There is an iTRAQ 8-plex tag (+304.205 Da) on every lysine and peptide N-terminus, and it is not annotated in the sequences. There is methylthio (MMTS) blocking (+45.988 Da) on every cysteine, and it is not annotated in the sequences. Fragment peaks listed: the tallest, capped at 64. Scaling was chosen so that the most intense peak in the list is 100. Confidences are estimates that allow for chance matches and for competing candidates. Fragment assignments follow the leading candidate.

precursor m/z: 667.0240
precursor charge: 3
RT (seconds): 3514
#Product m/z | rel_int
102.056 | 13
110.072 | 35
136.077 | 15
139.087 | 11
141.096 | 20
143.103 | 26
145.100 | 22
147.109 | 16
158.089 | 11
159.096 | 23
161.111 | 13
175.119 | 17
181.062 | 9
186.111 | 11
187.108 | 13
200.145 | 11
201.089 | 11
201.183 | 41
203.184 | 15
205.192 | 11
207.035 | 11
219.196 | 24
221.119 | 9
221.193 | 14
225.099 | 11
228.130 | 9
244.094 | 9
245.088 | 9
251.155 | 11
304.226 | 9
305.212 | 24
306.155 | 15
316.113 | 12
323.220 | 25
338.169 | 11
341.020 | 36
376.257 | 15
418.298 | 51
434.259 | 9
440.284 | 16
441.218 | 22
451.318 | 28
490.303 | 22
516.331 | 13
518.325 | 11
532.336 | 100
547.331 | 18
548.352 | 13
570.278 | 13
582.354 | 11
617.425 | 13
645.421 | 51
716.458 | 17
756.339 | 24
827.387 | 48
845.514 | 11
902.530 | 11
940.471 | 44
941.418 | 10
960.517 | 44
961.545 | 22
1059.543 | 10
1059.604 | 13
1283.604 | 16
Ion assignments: 102.06 [immonium E], 110.07 [immonium H], 175.12 [y1], 201.09 [int. AE], 305.21 [whole tag], 316.11 [int. AED], 418.30 [b1], 441.22 [y3], 532.34 [b2], 617.43 [a3], 645.42 [b3], 716.46 [b4], 756.34 [y5], 827.39 [y6], 845.51 [b5], 940.47 [y7], 960.52 [b6], 1059.60 [b7], 1283.60 [y10]
Top hit: INLAEDVLAWEHER
Posterior probability: 0.99
Formula: C82[13C]7H139N24[15N]O27
Share of listed intensity explained: 45%
Neutral mass: 1998.050 Da
Residues whose order the peaks leave open: W10-E11, H12-E13

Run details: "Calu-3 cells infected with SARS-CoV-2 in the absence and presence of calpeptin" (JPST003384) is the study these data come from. The sample analysed here came from Homo sapiens. Recorded for this sample: strain: Calu-3; material: cells. Proteolysis was carried out with trypsin. Instrument: TripleTOF 5600.